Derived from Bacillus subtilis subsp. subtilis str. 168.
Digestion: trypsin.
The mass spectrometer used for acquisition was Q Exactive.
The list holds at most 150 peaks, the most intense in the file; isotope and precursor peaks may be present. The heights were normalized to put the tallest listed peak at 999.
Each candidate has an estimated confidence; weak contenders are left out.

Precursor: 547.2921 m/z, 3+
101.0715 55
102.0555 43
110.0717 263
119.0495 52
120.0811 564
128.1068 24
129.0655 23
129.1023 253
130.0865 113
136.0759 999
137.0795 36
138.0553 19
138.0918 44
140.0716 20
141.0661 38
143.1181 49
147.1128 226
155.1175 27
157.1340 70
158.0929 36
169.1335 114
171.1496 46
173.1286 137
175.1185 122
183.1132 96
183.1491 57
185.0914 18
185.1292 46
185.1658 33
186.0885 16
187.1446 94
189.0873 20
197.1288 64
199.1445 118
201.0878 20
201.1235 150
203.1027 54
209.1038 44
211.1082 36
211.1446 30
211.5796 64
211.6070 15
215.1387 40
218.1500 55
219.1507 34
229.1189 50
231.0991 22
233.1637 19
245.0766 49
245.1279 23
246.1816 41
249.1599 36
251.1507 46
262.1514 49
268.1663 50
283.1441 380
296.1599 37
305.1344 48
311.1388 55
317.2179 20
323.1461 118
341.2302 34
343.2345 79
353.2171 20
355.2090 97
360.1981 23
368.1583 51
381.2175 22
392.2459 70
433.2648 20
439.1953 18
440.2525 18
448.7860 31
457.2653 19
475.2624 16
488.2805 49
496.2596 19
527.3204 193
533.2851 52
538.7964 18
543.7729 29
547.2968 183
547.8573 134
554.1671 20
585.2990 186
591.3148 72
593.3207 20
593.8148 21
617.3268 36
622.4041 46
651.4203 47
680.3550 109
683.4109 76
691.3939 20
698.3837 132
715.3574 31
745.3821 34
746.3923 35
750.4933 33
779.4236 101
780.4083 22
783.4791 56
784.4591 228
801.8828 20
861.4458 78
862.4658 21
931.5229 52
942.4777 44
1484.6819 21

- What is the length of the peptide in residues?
  Length: 14 residues.

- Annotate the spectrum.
  147.1128 → y1 +K
218.1500 → y2 +A
355.2090 → y3 +H
585.2990 → y5 +TE
698.3837 → y6 +L
861.4458 → y7 +Y
186.0885 → b2 +NA
323.1461 → b3 +H
533.2851 → b5 +PL
680.3550 → b6 +F
779.4236 → b7 +V
942.4777 → b8 +Y
129.1023 → y1-H2O
130.0865 → y1-NH3
201.1235 → y2-NH3
305.1344 → b3-H2O
158.0929 → a2
183.1491 → int PL-CO
187.1446 → int LT-CO
197.1288 → int LT-H2O
203.1027 → int TE-CO
209.1038 → int AH
211.1446 → int PL
215.1387 → int LT
231.0991 → int TE
368.1583 → int TEH
439.1953 → int TEHA
102.0555 → Imm-E
110.0717 → Imm-H
120.0811 → Imm-F
136.0759 → Imm-Y
137.0795 → Imm-Y iso1

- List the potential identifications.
  * NAHPLFVYLTEHAK - firm, 99%

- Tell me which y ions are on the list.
  y1, y2, y3, y5, y6 and y7.

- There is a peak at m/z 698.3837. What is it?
  The m/z 698.3837 peak is y6, meaning the last 6 residues (LTEHAK), charge 1+.